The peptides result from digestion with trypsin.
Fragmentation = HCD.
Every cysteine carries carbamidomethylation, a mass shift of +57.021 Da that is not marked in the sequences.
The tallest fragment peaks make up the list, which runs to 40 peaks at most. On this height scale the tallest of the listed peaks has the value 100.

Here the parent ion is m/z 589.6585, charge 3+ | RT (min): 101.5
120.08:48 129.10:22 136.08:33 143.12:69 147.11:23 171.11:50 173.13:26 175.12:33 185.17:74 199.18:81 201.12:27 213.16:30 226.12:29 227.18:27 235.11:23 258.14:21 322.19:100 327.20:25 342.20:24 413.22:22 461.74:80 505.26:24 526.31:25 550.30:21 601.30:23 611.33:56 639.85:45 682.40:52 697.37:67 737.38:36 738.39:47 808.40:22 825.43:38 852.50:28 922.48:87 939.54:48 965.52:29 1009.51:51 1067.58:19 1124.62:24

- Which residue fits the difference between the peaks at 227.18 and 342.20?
  The gap is 115.02, which matches aspartate (D), residue mass 115.03.

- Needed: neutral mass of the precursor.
  M = (m/z − 1.00728) × 3 = 1765.954 Da.

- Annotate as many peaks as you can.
  175.12 y1 +R | 413.22 y3 +TH | 526.31 y4 +L | 682.40 y6 +GV | 852.50 y8 +GL | 939.54 y9 +S | 1067.58 y11 +GA | 1124.62 y12 +G | 611.33 y13²⁺ +P | 639.85 y14²⁺ +G | 227.18 b2 +IL | 342.20 b3 +D | 199.18 a2 | 258.14 internal SGL | 327.20 internal GLGV | 120.08 imm F

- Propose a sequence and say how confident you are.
  * ILDFGPGGASGLGVLTHR [99%]

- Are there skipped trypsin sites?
  None were missed.

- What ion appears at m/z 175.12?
  m/z 175.12 is identified as y1, representing the last residue (R), charge 1+.